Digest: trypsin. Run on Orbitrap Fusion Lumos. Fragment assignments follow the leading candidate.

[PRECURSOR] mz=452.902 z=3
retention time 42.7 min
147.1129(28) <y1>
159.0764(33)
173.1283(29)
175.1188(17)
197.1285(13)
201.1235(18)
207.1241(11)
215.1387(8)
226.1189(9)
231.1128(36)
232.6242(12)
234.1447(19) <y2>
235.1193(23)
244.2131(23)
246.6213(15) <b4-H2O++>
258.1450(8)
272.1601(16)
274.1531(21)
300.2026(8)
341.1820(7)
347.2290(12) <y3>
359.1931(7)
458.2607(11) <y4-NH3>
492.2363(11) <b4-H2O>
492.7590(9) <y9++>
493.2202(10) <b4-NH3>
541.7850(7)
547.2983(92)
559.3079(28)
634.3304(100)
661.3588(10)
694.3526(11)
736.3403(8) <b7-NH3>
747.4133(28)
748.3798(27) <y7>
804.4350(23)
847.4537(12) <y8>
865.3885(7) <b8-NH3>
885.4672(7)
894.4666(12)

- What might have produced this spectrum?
  QFPHVSGEQLSK [99%]
Probable second peptide in the scan: TGLSPQFR [z=2] - b2 159.0764, y1 175.1188, b3 272.1601, b4 359.1931, y4 547.2983, y5 634.3304, y6 747.4133, y7 804.4350